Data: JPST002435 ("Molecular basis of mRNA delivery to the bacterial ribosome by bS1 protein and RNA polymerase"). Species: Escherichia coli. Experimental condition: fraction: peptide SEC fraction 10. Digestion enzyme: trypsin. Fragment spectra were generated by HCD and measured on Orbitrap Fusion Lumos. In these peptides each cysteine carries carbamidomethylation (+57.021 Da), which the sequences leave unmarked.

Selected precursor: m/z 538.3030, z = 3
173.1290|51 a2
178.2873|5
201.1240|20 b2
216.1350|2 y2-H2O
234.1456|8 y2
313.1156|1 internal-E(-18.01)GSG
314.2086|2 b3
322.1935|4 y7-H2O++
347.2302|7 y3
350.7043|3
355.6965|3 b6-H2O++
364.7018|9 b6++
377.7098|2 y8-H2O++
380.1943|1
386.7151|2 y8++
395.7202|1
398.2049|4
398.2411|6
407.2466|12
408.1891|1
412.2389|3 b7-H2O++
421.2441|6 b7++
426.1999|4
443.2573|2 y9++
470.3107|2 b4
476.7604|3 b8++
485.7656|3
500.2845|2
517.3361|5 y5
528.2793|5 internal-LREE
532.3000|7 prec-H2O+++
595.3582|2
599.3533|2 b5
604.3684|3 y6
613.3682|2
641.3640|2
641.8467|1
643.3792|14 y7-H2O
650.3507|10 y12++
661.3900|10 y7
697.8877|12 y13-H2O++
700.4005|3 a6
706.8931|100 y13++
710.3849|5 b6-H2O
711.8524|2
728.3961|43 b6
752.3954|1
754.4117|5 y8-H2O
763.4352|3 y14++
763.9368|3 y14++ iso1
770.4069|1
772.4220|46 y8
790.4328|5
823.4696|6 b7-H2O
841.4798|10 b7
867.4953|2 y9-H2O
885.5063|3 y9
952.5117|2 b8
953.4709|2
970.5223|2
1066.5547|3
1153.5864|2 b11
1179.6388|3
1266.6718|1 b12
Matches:
1. SLLREEIE(-18.01)GSGILSK - 0.70
2. SLLREEIEGS(-18.01)GILSK - 0.15
Taxon: Escherichia coli
Neutral mass: 1611.887 Da